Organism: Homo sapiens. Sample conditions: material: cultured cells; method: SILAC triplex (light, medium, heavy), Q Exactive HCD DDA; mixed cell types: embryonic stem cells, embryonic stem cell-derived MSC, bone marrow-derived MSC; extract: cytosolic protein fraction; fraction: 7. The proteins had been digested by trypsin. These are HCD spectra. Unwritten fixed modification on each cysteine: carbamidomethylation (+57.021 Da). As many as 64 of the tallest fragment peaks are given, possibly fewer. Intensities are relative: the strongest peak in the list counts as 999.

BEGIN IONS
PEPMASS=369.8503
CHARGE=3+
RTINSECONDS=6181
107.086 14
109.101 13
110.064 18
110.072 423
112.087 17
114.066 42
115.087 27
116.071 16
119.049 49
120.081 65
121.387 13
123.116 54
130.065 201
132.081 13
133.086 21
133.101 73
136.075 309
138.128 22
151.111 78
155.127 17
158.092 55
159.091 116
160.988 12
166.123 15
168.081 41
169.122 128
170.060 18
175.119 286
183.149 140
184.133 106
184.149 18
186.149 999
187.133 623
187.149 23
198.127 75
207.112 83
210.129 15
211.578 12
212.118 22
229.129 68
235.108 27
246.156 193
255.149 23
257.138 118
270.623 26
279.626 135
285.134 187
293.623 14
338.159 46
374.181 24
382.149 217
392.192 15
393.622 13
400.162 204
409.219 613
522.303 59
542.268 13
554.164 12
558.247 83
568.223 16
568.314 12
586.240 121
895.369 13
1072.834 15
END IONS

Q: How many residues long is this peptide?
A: 8 amino acid residues.

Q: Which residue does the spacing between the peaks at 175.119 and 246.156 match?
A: Subtraction gives 71.037, which matches the residue mass of alanine (A) (71.037).

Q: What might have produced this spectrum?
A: HFDWLYAR - 99%

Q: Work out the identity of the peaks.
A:
ion	m/z
imm H	110.072
imm R-NH3	112.087
imm F	120.081
imm Y	136.075
y1-NH3	158.092
imm W	159.091
y1	175.119
YA-CO internal	207.112
y2-NH3	229.129
YA internal	235.108
y2	246.156
a2	257.138
b2	285.134
b4 2+	293.623
b3-H2O	382.149
y3-NH3	392.192
b3	400.162
y3	409.219
y4	522.303
a4	558.247
b4	586.240

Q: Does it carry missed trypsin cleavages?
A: No site was missed.

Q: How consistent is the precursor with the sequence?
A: Theoretical m/z 369.8505; mass error -0.6 ppm.

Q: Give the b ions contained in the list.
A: b2, b3 and b4.

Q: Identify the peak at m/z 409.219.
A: The peak at m/z 409.219 is assigned to y3, which represents the last 3 residues (YAR), charge 1+.